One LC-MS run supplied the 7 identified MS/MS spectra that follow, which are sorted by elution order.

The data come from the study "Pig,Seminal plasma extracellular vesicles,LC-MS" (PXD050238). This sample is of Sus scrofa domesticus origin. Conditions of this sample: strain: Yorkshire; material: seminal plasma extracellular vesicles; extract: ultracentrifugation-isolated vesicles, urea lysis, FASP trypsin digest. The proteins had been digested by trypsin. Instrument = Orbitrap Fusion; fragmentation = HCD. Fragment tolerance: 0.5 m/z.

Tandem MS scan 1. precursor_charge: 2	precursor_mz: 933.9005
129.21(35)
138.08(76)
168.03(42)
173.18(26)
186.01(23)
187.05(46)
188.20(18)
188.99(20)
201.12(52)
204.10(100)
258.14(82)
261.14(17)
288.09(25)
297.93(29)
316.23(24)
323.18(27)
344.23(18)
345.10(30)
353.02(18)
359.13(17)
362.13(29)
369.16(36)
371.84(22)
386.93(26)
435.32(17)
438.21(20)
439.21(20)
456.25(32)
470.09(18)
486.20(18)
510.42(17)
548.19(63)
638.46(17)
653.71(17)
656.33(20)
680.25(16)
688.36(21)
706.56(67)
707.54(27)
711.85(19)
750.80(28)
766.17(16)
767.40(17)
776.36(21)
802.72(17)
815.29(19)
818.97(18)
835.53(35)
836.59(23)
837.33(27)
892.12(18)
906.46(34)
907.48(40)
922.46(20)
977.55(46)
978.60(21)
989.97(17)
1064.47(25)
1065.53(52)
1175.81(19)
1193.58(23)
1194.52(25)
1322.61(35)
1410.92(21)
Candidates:
* AEGEASEESAAEGTGETNK (confidence 99%)
Calculated monoisotopic mass: 1865.7763 Da | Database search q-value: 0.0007
Interpreted peaks:
129.21(35) = y1-H2O
138.08(76) = ?
168.03(42) = ?
173.18(26) = a2
186.01(23) = ?
187.05(46) = ?
188.20(18) = ?
188.99(20) = ?
201.12(52) = b2
204.10(100) = ?
258.14(82) = b3
261.14(17) = y2
288.09(25) = ?
297.93(29) = ?
316.23(24) = ?
323.18(27) = ?
344.23(18) = y3-H2O
345.10(30) = ?
353.02(18) = ?
359.13(17) = a4
362.13(29) = y3
369.16(36) = b4-H2O
371.84(22) = ?
386.93(26) = ?
435.32(17) = ?
438.21(20) = ?
439.21(20) = ?
456.25(32) = ?
470.09(18) = ?
486.20(18) = ?
510.42(17) = ?
548.19(63) = y5
638.46(17) = ?
653.71(17) = ?
656.33(20) = b7-H2O
680.25(16) = ?
688.36(21) = y7-H2O
706.56(67) = y7
707.54(27) = y7 13C
711.85(19) = ?
750.80(28) = ?
766.17(16) = ?
767.40(17) = ?
776.36(21) = ?
802.72(17) = ?
815.29(19) = ?
818.97(18) = ?
835.53(35) = y8
836.59(23) = y8 13C
837.33(27) = ?
892.12(18) = ?
906.46(34) = y9
907.48(40) = ?
922.46(20) = ?
977.55(46) = y10
978.60(21) = y10 13C
989.97(17) = ?
1064.47(25) = y11
1065.53(52) = ?
1175.81(19) = ?
1193.58(23) = y12
1194.52(25) = ?
1322.61(35) = y13
1410.92(21) = ?

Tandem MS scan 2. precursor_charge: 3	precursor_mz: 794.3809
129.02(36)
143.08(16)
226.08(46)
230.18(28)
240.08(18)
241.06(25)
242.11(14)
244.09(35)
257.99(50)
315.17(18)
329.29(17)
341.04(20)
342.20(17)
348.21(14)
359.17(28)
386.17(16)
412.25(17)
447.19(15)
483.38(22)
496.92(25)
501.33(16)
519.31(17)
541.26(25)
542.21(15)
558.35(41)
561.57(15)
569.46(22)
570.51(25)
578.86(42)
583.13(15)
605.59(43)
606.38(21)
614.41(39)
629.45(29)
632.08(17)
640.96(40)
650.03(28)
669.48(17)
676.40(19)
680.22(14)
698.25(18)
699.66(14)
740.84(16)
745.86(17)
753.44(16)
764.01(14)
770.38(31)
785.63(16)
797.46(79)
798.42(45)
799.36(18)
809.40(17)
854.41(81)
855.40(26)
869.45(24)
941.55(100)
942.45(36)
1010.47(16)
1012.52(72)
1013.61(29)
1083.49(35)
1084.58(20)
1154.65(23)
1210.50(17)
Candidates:
* QETPKDAEQEAAAASGPAAGGEAPK (confidence 99%)
Calculated monoisotopic mass: 2380.1143 Da | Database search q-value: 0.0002
Interpreted peaks:
129.02(36) = y1-H2O
143.08(16) = ?
226.08(46) = y2-H2O
230.18(28) = a2
240.08(18) = b2-H2O
241.06(25) = b2-NH3
242.11(14) = ?
244.09(35) = y2
257.99(50) = b2
315.17(18) = y3
329.29(17) = ?
341.04(20) = ?
342.20(17) = ?
348.21(14) = ?
359.17(28) = b3
386.17(16) = ?
412.25(17) = ?
447.19(15) = ?
483.38(22) = ?
496.92(25) = ?
501.33(16) = y5
519.31(17) = ?
541.26(25) = y6-NH3
542.21(15) = ?
558.35(41) = y6
561.57(15) = ?
569.46(22) = ?
570.51(25) = ?
578.86(42) = b10++
583.13(15) = ?
605.59(43) = ?
606.38(21) = ?
614.41(39) = b11++
629.45(29) = y7
632.08(17) = ?
640.96(40) = b12-H2O++
650.03(28) = b12++
669.48(17) = ?
676.40(19) = b13-H2O++
680.22(14) = ?
698.25(18) = ?
699.66(14) = ?
740.84(16) = ?
745.86(17) = ?
753.44(16) = b7-NH3
764.01(14) = ?
770.38(31) = b7
785.63(16) = ?
797.46(79) = y9
798.42(45) = y9 13C
799.36(18) = ?
809.40(17) = ?
854.41(81) = y10
855.40(26) = y10 13C
869.45(24) = ?
941.55(100) = y11
942.45(36) = y11 13C
1010.47(16) = b9-NH3
1012.52(72) = y12
1013.61(29) = y12 13C
1083.49(35) = y13
1084.58(20) = y13 13C
1154.65(23) = y14
1210.50(17) = b11-NH3

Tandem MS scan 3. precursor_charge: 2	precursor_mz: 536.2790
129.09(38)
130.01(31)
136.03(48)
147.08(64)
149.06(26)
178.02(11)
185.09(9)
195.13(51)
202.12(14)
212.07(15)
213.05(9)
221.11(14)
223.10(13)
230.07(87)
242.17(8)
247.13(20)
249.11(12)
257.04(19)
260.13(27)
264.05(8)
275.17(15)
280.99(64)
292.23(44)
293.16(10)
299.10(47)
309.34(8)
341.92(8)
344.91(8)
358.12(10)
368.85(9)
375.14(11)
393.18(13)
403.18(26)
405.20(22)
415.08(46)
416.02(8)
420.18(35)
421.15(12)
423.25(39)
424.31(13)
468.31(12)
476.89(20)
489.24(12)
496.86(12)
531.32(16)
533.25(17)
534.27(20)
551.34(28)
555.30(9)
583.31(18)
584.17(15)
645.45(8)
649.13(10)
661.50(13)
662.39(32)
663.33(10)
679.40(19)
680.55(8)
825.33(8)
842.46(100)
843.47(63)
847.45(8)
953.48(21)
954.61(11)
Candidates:
* TQYQQYLK (confidence 99%)
Calculated monoisotopic mass: 1070.5397 Da | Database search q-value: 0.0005
Interpreted peaks:
129.09(38) = y1-H2O
130.01(31) = ?
136.03(48) = Y immonium
147.08(64) = y1
149.06(26) = ?
178.02(11) = ?
185.09(9) = ?
195.13(51) = ?
202.12(14) = a2
212.07(15) = b2-H2O
213.05(9) = ?
221.11(14) = ?
223.10(13) = ?
230.07(87) = b2
242.17(8) = y2-H2O
247.13(20) = ?
249.11(12) = ?
257.04(19) = ?
260.13(27) = y2
264.05(8) = ?
275.17(15) = ?
280.99(64) = ?
292.23(44) = ?
293.16(10) = ?
299.10(47) = ?
309.34(8) = ?
341.92(8) = ?
344.91(8) = ?
358.12(10) = ?
368.85(9) = ?
375.14(11) = b3-H2O
393.18(13) = b3
403.18(26) = ?
405.20(22) = y3-H2O
415.08(46) = ?
416.02(8) = ?
420.18(35) = ?
421.15(12) = ?
423.25(39) = y3
424.31(13) = y3 13C
468.31(12) = ?
476.89(20) = ?
489.24(12) = ?
496.86(12) = ?
531.32(16) = ?
533.25(17) = ?
534.27(20) = y4-NH3
551.34(28) = y4
555.30(9) = ?
583.31(18) = ?
584.17(15) = ?
645.45(8) = ?
649.13(10) = ?
661.50(13) = ?
662.39(32) = y5-NH3
663.33(10) = y5-NH3 13C
679.40(19) = y5
680.55(8) = y5 13C
825.33(8) = ?
842.46(100) = y6
843.47(63) = y6 13C
847.45(8) = ?
953.48(21) = y7-NH3
954.61(11) = y7-NH3 13C

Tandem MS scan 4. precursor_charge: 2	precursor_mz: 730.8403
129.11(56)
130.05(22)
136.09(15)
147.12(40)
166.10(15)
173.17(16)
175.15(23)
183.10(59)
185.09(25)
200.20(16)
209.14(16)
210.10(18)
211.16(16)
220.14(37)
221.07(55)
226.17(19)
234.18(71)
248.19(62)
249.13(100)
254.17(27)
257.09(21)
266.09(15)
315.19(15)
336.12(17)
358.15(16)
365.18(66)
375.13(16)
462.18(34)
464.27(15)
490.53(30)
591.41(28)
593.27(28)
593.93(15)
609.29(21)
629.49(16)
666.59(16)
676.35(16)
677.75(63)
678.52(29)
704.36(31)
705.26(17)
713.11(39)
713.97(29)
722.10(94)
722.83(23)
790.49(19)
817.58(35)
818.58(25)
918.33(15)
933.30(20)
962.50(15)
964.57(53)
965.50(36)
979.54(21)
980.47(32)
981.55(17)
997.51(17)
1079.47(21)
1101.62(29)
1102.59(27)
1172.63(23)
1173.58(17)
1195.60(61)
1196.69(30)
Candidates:
* QHSGSELEEVMSK (confidence 99%)
Calculated monoisotopic mass: 1459.6613 Da | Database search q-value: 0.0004
Interpreted peaks:
129.11(56) = y1-H2O
130.05(22) = ?
136.09(15) = ?
147.12(40) = y1
166.10(15) = ?
173.17(16) = ?
175.15(23) = ?
183.10(59) = ?
185.09(25) = ?
200.20(16) = ?
209.14(16) = ?
210.10(18) = ?
211.16(16) = ?
220.14(37) = ?
221.07(55) = ?
226.17(19) = ?
234.18(71) = y2
248.19(62) = b2-H2O
249.13(100) = b2-NH3
254.17(27) = ?
257.09(21) = ?
266.09(15) = b2
315.19(15) = ?
336.12(17) = b3-NH3
358.15(16) = ?
365.18(66) = y3
375.13(16) = ?
462.18(34) = ?
464.27(15) = y4
490.53(30) = ?
591.41(28) = ?
593.27(28) = y5
593.93(15) = ?
609.29(21) = b6-NH3
629.49(16) = ?
666.59(16) = ?
676.35(16) = ?
677.75(63) = ?
678.52(29) = ?
704.36(31) = ?
705.26(17) = ?
713.11(39) = ?
713.97(29) = ?
722.10(94) = precursor-H2O++
722.83(23) = ?
790.49(19) = ?
817.58(35) = ?
818.58(25) = ?
918.33(15) = ?
933.30(20) = ?
962.50(15) = ?
964.57(53) = y8
965.50(36) = y8 13C
979.54(21) = ?
980.47(32) = ?
981.55(17) = ?
997.51(17) = b9
1079.47(21) = b10-NH3
1101.62(29) = ?
1102.59(27) = ?
1172.63(23) = ?
1173.58(17) = ?
1195.60(61) = y11
1196.69(30) = y11 13C

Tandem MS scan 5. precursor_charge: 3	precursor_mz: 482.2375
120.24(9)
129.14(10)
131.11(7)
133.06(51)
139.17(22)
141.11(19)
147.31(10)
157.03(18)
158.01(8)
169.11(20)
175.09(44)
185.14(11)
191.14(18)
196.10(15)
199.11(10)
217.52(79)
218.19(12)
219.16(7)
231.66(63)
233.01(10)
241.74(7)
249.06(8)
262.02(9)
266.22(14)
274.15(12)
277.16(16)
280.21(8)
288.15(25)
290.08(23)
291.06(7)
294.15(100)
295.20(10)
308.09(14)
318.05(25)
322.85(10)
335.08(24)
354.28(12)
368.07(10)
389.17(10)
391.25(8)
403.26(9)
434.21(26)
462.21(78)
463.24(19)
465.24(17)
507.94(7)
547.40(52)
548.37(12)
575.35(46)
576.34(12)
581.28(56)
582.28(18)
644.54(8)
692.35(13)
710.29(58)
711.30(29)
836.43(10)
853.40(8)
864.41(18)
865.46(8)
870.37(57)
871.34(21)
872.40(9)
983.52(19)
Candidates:
* RHPALC(+57.02)EVFC(+57.02)R (confidence 99%)
Calculated monoisotopic mass: 1443.6864 Da | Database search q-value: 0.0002
Interpreted peaks:
120.24(9) = ?
129.14(10) = a1
131.11(7) = ?
133.06(51) = ?
139.17(22) = ?
141.11(19) = ?
147.31(10) = ?
157.03(18) = ?
158.01(8) = ?
169.11(20) = ?
175.09(44) = y1
185.14(11) = ?
191.14(18) = ?
196.10(15) = b3++
199.11(10) = ?
217.52(79) = ?
218.19(12) = ?
219.16(7) = ?
231.66(63) = b4++
233.01(10) = ?
241.74(7) = y3++
249.06(8) = ?
262.02(9) = ?
266.22(14) = a2
274.15(12) = ?
277.16(16) = b2-NH3
280.21(8) = ?
288.15(25) = b5++
290.08(23) = ?
291.06(7) = ?
294.15(100) = b2
295.20(10) = ?
308.09(14) = ?
318.05(25) = ?
322.85(10) = ?
335.08(24) = y2
354.28(12) = ?
368.07(10) = b6++
389.17(10) = ?
391.25(8) = b3
403.26(9) = ?
434.21(26) = a4
462.21(78) = b4
463.24(19) = b4 13C
465.24(17) = ?
507.94(7) = ?
547.40(52) = ?
548.37(12) = ?
575.35(46) = b5
576.34(12) = ?
581.28(56) = y4
582.28(18) = y4 13C
644.54(8) = ?
692.35(13) = y5-H2O
710.29(58) = y5
711.30(29) = y5 13C
836.43(10) = ?
853.40(8) = ?
864.41(18) = b7
865.46(8) = b7 13C
870.37(57) = y6
871.34(21) = y6 13C
872.40(9) = ?
983.52(19) = y7

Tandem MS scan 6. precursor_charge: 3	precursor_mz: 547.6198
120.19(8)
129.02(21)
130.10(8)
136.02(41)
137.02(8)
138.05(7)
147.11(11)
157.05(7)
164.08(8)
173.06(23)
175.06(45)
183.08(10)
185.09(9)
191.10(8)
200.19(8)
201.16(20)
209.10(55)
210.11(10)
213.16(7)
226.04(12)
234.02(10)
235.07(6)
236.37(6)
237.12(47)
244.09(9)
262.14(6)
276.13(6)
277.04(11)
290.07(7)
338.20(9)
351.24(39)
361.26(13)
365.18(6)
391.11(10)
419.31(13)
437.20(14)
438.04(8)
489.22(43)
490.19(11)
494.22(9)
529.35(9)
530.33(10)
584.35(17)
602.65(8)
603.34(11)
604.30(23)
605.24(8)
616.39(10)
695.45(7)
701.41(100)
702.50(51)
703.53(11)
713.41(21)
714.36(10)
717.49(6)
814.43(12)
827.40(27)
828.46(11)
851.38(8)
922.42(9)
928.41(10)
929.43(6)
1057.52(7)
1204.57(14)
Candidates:
* HVTVFENLPDKADR (confidence 99%)
Calculated monoisotopic mass: 1639.8318 Da | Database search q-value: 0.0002
Interpreted peaks:
120.19(8) = F immonium
129.02(21) = ?
130.10(8) = ?
136.02(41) = ?
137.02(8) = ?
138.05(7) = ?
147.11(11) = ?
157.05(7) = y1-H2O
164.08(8) = ?
173.06(23) = ?
175.06(45) = y1
183.08(10) = ?
185.09(9) = ?
191.10(8) = ?
200.19(8) = ?
201.16(20) = ?
209.10(55) = a2
210.11(10) = ?
213.16(7) = ?
226.04(12) = ?
234.02(10) = ?
235.07(6) = ?
236.37(6) = ?
237.12(47) = b2
244.09(9) = ?
262.14(6) = ?
276.13(6) = ?
277.04(11) = ?
290.07(7) = y2
338.20(9) = b3
351.24(39) = y6++
361.26(13) = y3
365.18(6) = ?
391.11(10) = ?
419.31(13) = b4-H2O
437.20(14) = b4
438.04(8) = ?
489.22(43) = y4
490.19(11) = y4 13C
494.22(9) = ?
529.35(9) = y9++
530.33(10) = ?
584.35(17) = b5
602.65(8) = y10++
603.34(11) = ?
604.30(23) = y5
605.24(8) = y5 13C
616.39(10) = ?
695.45(7) = b6-H2O
701.41(100) = y6
702.50(51) = y6 13C
703.53(11) = ?
713.41(21) = b6
714.36(10) = b6 13C
717.49(6) = ?
814.43(12) = y7
827.40(27) = b7
828.46(11) = b7 13C
851.38(8) = ?
922.42(9) = b8-H2O
928.41(10) = y8
929.43(6) = y8 13C
1057.52(7) = y9
1204.57(14) = y10

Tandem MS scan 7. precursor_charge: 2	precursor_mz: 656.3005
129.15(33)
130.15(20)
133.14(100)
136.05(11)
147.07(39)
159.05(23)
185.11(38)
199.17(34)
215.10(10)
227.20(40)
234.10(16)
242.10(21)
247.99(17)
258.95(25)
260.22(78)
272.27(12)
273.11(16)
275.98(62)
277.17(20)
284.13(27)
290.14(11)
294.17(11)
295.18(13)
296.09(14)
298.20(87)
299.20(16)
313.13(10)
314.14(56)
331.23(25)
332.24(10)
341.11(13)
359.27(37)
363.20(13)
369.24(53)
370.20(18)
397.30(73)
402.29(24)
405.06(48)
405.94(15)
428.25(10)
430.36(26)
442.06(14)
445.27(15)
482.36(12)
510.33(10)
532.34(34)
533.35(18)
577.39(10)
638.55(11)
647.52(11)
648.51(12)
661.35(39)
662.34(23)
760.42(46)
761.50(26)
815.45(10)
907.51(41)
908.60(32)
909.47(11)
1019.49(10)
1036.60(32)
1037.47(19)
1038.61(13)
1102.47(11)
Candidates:
* DC(+57.02)EFVESNALK (confidence 99%)
Calculated monoisotopic mass: 1310.5813 Da | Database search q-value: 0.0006
Interpreted peaks:
129.15(33) = y1-H2O
130.15(20) = ?
133.14(100) = ?
136.05(11) = ?
147.07(39) = y1
159.05(23) = ?
185.11(38) = ?
199.17(34) = ?
215.10(10) = ?
227.20(40) = ?
234.10(16) = ?
242.10(21) = y2-H2O
247.99(17) = a2
258.95(25) = ?
260.22(78) = y2
272.27(12) = ?
273.11(16) = ?
275.98(62) = b2
277.17(20) = ?
284.13(27) = ?
290.14(11) = ?
294.17(11) = ?
295.18(13) = ?
296.09(14) = ?
298.20(87) = ?
299.20(16) = ?
313.13(10) = y3-H2O
314.14(56) = ?
331.23(25) = y3
332.24(10) = ?
341.11(13) = ?
359.27(37) = ?
363.20(13) = ?
369.24(53) = ?
370.20(18) = ?
397.30(73) = ?
402.29(24) = ?
405.06(48) = b3
405.94(15) = b3 13C
428.25(10) = y4-NH3
430.36(26) = ?
442.06(14) = ?
445.27(15) = y4
482.36(12) = ?
510.33(10) = ?
532.34(34) = y5
533.35(18) = ?
577.39(10) = ?
638.55(11) = ?
647.52(11) = precursor-H2O++
648.51(12) = ?
661.35(39) = y6
662.34(23) = ?
760.42(46) = y7
761.50(26) = y7 13C
815.45(10) = ?
907.51(41) = y8
908.60(32) = ?
909.47(11) = ?
1019.49(10) = y9-NH3
1036.60(32) = y9
1037.47(19) = y9 13C
1038.61(13) = ?
1102.47(11) = ?